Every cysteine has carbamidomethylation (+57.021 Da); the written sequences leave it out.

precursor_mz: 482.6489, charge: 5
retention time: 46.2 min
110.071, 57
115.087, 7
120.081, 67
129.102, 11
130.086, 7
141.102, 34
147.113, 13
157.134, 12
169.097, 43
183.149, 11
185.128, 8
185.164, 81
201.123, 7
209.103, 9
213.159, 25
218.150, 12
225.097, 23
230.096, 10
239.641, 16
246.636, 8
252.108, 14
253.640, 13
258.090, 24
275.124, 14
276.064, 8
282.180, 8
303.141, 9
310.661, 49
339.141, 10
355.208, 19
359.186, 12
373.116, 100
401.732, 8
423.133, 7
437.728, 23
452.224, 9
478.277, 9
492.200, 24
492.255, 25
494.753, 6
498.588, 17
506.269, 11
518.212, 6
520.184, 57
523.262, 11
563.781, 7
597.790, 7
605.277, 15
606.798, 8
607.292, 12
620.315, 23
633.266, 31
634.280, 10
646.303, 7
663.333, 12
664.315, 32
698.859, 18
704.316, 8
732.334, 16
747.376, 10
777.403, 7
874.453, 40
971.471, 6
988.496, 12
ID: LVPCDFIAPAISHNPLGDHHAK
Estimated confidence: very high
Other contenders: none in contention
Modifications: only the fixed ones | Molecular formula: C108H165N31O30S | Theoretical neutral mass: 2408.2059 Da | Precursor error: +0.9 ppm | Intensity explained: 81% | Precursor neutral mass: 2408.208 Da | Stretches of unproven order: L1-V2, P3-F6, I7-A8, S12-H13
Marked peaks:
110.071, 57 = Imm-H
115.087, 7 = unknown
120.081, 67 = Imm-F
129.102, 11 = y1-H2O
130.086, 7 = y1-NH3
141.102, 34 = internal AP-CO
147.113, 13 = y1
157.134, 12 = internal IA-CO
169.097, 43 = internal AP
183.149, 11 = unknown
185.128, 8 = internal IA
185.164, 81 = a2
201.123, 7 = y2-NH3
209.103, 9 = internal HA
213.159, 25 = b2
218.150, 12 = y2
225.097, 23 = internal SH
230.096, 10 = internal PC-CO
239.641, 16 = unknown
246.636, 8 = y4^2
252.108, 14 = internal HN
253.640, 13 = unknown
258.090, 24 = internal PC
275.124, 14 = internal HH
276.064, 8 = internal CD
282.180, 8 = internal IAP
303.141, 9 = unknown
310.661, 49 = unknown
339.141, 10 = internal SHN
355.208, 19 = y3
359.186, 12 = unknown
373.116, 100 = internal PCD
401.732, 8 = unknown
423.133, 7 = internal CDF
437.728, 23 = y8^2
452.224, 9 = b4-H2O
478.277, 9 = unknown
492.200, 24 = unknown
492.255, 25 = unknown
494.753, 6 = y9^2
498.588, 17 = y14^3
506.269, 11 = internal PAISH
518.212, 6 = unknown
520.184, 57 = internal PCDF
523.262, 11 = unknown
563.781, 7 = unknown
597.790, 7 = y11-H2O^2
605.277, 15 = unknown
606.798, 8 = y11^2
607.292, 12 = y5
620.315, 23 = internal PAISHN
633.266, 31 = internal PCDFI
634.280, 10 = unknown
646.303, 7 = y6-H2O
663.333, 12 = y12^2
664.315, 32 = y6
698.859, 18 = y13^2
704.316, 8 = unknown
732.334, 16 = b6
747.376, 10 = y14^2
777.403, 7 = y7
874.453, 40 = y8
971.471, 6 = y9-NH3
988.496, 12 = y9

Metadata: Digestion protease: trypsin. Run on Q Exactive, fragmented with HCD.